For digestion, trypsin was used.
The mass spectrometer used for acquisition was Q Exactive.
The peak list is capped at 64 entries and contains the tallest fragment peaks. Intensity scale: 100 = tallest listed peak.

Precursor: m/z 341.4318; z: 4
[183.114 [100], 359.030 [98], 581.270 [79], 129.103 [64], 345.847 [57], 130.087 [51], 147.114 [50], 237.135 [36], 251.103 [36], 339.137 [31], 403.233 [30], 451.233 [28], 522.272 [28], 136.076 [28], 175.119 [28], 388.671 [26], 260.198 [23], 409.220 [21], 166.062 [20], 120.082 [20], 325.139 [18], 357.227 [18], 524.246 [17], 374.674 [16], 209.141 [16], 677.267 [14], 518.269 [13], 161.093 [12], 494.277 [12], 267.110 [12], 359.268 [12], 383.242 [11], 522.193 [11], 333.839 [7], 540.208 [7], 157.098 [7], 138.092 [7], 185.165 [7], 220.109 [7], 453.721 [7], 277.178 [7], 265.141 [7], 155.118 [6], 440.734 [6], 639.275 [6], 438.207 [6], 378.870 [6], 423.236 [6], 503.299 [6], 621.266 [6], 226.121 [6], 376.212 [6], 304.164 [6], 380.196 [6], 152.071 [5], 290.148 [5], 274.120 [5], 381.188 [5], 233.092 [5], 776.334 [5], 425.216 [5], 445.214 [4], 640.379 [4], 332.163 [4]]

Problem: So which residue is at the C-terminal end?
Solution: Lysine, symbol K.

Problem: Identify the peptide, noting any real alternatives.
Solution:
1. EVVHEESGHVLK [confident, 99%]

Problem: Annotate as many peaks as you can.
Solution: y1-H2O 129.103 | y9+++ 345.847 | y1-NH3 130.087 | y1 147.114 | y2 260.198 | y9++ 518.269 | y3 359.268 | y5++ 277.178 | y8-H2O++ 440.734 | y10+++ 378.870 | y7-H2O++ 376.212 | y6 640.379

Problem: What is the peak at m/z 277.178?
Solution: The ion y5++ gives the peak at m/z 277.178; it corresponds to the last 5 residues (GHVLK), charge 2+.